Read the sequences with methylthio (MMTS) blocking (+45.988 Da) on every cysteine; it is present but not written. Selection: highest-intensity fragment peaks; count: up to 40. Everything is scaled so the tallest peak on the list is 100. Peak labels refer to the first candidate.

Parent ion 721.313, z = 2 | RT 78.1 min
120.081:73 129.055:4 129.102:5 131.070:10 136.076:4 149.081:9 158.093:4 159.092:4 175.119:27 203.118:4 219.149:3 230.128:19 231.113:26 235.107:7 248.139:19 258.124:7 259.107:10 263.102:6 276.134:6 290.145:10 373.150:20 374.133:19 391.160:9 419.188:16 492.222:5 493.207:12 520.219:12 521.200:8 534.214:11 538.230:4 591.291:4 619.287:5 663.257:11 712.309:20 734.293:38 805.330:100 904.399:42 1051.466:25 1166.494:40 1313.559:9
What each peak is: 175.119 [y_1 +R]; 290.145 [y_2 +D]; 419.188 [y_3 +E]; 534.214 [y_4 +D]; 663.257 [y_5 +E]; 734.293 [y_6 +A]; 805.330 [y_7 +A]; 904.399 [y_8 +V]; 1051.466 [y_9 +F]; 1166.494 [y_10 +D]; 1313.559 [y_11 +F]; 276.134 [b_2 +QF]; 391.160 [b_3 +D]; 538.230 [b_4 +F]; 158.093 [y_1-NH3]; 258.124 [b_2-H2O]; 259.107 [b_2-NH3]; 373.150 [b_3-H2O]; 374.133 [b_3-NH3]; 520.219 [b_4-H2O]; 521.200 [b_4-NH3]; 619.287 [b_5-H2O]; 248.139 [a_2]; 712.309 [p-H2O(2+)]; 235.107 [internal-FD-CO]; 263.102 [internal-FD]; 120.081 [immonium F]
ID: QFDFVAAEDEDR [near certain, 99%]
Chemical formula: C62H88N16O24 | Calculated monoisotopic mass: 1440.6157 Da | Intensity explained: 84% | Order taken from the database: none

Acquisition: The origin of the sample is Marchantia polymorpha. Proteolysis was carried out with trypsin. How were the spectra acquired? On Orbitrap Exploris 480, using HCD.